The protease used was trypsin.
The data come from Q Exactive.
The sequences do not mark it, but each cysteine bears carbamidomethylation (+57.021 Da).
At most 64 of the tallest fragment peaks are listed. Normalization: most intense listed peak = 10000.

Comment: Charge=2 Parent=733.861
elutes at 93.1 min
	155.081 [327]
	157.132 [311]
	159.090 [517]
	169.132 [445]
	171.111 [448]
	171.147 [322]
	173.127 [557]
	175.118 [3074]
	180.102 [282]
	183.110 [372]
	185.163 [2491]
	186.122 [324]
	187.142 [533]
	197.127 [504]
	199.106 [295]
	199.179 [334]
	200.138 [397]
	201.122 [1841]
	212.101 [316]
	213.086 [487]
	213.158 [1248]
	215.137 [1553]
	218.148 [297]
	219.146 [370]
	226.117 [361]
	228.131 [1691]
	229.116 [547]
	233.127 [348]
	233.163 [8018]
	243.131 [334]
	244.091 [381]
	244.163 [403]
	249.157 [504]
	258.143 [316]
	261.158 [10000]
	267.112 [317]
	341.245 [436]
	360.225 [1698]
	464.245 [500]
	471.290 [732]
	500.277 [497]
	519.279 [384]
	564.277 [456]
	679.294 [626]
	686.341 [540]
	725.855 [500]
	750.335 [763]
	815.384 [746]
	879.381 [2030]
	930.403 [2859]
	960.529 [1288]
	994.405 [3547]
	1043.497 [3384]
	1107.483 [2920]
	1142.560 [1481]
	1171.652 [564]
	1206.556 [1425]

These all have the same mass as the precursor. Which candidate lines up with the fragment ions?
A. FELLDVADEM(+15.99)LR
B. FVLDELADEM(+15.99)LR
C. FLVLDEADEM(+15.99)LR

Answer: C, FLVLDEADEM(+15.99)LR. Counting the matched b and y ions gives 4 for A, 6 for B and 10 for C.

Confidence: secure, 99%
Peak identities: 175.12 = y1, 564.28 = y4, 679.29 = y5, 750.34 = y6, 879.38 = y7, 994.41 = y8, 1107.48 = y9, 1206.56 = y10, 261.16 = b2, 360.23 = b3, 500.28 = y4-CH4SO, 686.34 = y6-CH4SO, 815.38 = y7-CH4SO, 930.40 = y8-CH4SO, 1043.50 = y9-CH4SO, 1142.56 = y10-CH4SO, 233.16 = a2, 185.16 = internal-LV-CO, 201.12 = internal-LD-CO, 213.16 = internal-LV, 229.12 = internal-LD